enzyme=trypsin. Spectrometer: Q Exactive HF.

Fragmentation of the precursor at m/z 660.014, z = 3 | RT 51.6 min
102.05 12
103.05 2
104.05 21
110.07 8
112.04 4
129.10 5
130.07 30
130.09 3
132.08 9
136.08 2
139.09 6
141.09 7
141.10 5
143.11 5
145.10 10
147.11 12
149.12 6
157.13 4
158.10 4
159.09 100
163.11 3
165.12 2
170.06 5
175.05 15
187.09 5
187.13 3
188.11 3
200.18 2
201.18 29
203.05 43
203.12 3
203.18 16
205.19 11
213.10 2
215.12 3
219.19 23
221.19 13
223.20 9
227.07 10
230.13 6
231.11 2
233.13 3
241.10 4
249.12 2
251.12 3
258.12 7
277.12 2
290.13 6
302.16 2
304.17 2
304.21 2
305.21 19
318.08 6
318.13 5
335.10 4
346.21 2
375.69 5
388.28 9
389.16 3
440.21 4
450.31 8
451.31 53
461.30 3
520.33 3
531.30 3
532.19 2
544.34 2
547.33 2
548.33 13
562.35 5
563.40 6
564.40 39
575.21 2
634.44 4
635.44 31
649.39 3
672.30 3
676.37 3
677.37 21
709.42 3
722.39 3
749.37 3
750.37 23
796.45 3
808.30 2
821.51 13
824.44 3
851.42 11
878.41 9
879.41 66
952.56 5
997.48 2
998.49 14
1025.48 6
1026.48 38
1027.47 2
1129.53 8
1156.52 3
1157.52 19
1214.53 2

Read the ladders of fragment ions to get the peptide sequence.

The precursor's neutral mass is 1977.020 Da, given m/z 660.014 and charge 3+.

Take water plus a proton (19.018) as the start and read the y series from the C-terminus:
y1 451.31: +432.29 = K(+304.21)
y2 564.40: +113.09 = L/I
y3 635.44: +71.04 = A
y4 821.51: +186.07 = W
y5 952.56: +131.05 = M
Mass difference, last y ion to MH+: 1025.47 = residues not identified by this step

b ladder, read from the N-terminal end, beginning with a proton (1.007):
b 203.05: +202.04 = a gap that may be D + S (this step gives no order)
b 318.08: +115.03 = D
b 750.37: +432.29 = K(+304.21)
b 879.41: +129.04 = E
b 1026.48: +147.07 = F
b 1157.52: +131.04 = M

Partial sequence: <202.04>DK[+304.2054]EFMWALK[+304.2054]. I and L are not distinguished.

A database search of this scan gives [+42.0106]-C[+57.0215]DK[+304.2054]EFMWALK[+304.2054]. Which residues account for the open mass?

202.04: [+42.0106]-C[+57.0215], 202.041 by calculation
Its calculated mass is 1977.031 Da, and the precursor gives 1977.020.

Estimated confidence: almost certain
Marked peaks:
102.05 E immonium
104.05 M immonium
159.09 W immonium
175.05 a1
203.05 b1
230.13 int. WA-CO
258.12 int. WA
277.12 int. EF
290.13 int. MW-CO
305.21 intact tag
318.08 b2
318.13 int. MW
375.69 b3^2
389.16 int. MWA
440.21 b4^2
451.31 y1
520.33 int. DK[+304.2054]-CO
544.34 int. K[+304.2054]E-H2O
548.33 int. DK[+304.2054]
562.35 int. K[+304.2054]E
564.40 y2
635.44 y3
672.30 b7^2
677.37 int. DK[+304.2054]E
709.42 int. K[+304.2054]EF
750.37 b3
821.51 y4
824.44 int. DK[+304.2054]EF
851.42 a4
879.41 b4
952.56 y5
998.49 a5
1026.48 b5
1129.53 a6
1157.52 b6